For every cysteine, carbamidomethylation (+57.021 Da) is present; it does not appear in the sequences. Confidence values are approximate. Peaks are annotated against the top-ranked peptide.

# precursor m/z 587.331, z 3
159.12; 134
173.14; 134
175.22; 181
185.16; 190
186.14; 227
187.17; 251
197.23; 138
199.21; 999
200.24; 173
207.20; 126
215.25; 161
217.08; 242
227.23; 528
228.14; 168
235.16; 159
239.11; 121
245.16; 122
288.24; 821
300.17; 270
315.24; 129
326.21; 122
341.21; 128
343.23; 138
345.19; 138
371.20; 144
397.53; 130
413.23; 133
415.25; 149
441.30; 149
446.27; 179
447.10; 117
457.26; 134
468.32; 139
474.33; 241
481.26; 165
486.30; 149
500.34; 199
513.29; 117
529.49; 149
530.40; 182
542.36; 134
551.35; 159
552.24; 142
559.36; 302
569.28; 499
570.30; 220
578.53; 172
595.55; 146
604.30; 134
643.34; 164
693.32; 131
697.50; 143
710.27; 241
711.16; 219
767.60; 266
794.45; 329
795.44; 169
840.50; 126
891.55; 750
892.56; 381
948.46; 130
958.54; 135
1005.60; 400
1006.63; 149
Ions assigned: y1 (175.22), a2 (199.21), b2 (227.23), y2 (288.24), b4 (441.30), y7++ (446.27), a5 (542.36), y5 (697.50), y13++ (767.60), y6 (794.45), y6 M+1 (795.44), y7 (891.55), y7 M+1 (892.56), y8 (1005.60), y8 M+1 (1006.63)
Leading candidate: LILTEGKNPPFFDIR
Estimated confidence: high
Molecular formula: C83H130N20O22; Theoretical neutral mass: 1758.9669 Da; Backbone bonds with an ion: 8 of 14; From protein: Titin (TTN, Q8WZ42); Location: 9071-9085

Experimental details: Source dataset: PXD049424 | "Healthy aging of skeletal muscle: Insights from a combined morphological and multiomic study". The material is from Homo sapiens. Sample conditions: material: skeletal muscle biopsy; clinical group: healthy (no neuromuscular disorder); extract: whole tissue protein lysate, tryptic digest. The proteins had been digested by trypsin. Fragmentation by HCD; spectra measured on Orbitrap Fusion Lumos. Fragment masses are of low resolution, good to about 0.5 m/z.